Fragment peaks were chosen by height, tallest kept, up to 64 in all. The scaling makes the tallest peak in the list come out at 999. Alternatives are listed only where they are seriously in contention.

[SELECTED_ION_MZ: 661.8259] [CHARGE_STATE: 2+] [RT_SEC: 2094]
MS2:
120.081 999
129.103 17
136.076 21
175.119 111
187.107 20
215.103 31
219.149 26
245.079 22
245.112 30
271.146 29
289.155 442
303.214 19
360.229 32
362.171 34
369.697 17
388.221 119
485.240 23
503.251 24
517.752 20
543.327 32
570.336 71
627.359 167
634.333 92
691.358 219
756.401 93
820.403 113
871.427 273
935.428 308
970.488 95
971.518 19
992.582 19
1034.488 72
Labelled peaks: F immonium = 120.081, y1 = 175.119, int(VD-CO) = 187.107, int(VD) = 215.103, int(DE) = 245.079, b2-H2O = 271.146, b2 = 289.155, y2 = 303.214, a3 = 360.229, int(FVD) = 362.171, b3 = 388.221, b4-H2O = 485.240, b4 = 503.251, y9(2+) = 517.752, y5-CH4SO = 570.336, y6-CH4SO = 627.359, y5 = 634.333, y6 = 691.358, y7-CH4SO = 756.401, y7 = 820.403, y8-CH4SO = 871.427, y8 = 935.428, y9 = 1034.488
ID: (fo)-IFVDEGPSM(ox)KR 80%; or anything else 20%
Observed mass: 1321.637 Da

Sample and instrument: The protease here was trypsin. Fragmentation = HCD.